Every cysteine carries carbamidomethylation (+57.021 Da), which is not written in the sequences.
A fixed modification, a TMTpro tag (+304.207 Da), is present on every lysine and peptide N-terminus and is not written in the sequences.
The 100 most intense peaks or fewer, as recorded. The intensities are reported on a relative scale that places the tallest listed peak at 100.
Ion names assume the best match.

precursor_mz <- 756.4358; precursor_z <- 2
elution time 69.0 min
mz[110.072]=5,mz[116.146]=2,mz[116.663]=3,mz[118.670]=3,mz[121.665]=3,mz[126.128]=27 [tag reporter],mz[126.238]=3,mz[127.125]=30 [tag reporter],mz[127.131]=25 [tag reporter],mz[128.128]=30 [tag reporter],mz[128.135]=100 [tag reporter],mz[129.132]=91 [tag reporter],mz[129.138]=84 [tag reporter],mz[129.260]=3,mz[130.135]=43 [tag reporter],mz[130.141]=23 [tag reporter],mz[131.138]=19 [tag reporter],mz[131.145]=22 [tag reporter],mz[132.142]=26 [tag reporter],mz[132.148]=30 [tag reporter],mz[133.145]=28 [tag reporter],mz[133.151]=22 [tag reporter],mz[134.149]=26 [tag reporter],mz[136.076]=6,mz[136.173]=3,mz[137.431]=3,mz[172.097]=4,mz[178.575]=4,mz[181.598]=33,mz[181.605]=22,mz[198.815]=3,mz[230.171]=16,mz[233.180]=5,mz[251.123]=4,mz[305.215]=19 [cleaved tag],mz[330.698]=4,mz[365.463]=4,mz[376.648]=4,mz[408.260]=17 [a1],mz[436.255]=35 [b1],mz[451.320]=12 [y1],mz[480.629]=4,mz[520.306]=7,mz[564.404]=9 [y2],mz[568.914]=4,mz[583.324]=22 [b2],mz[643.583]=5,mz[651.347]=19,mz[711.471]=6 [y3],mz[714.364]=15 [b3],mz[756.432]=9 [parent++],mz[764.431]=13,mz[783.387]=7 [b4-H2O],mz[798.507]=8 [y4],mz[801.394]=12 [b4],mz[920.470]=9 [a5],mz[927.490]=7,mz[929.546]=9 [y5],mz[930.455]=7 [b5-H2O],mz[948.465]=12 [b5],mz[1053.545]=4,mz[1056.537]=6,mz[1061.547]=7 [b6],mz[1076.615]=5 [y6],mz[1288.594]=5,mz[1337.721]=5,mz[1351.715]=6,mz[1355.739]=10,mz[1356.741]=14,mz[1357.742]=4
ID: MFMSFLK
Probability: 0.99
Elemental formula: C59[13C]14H116N10[15N]4O15S2
Monoisotopic mass: 1510.8537 Da
Precursor mass error: +2.2 ppm
Intensity explained: 77%
Backbone bonds with an ion: 6 of 6
Source protein: Transformation/transcription domain-associated protein (Trrap, Q80YV3)
Species: Mus musculus
Measured neutral mass: 1510.857 Da
Order not fixed by the main ion series: none

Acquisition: Organism of origin: Mus musculus. Sample conditions: multiplex: pooled TMTpro-16plex channels of mixed experimental conditions. Cleavage enzyme: trypsin. The mass spectrometer used was Orbitrap Eclipse, with HCD as the fragmentation method.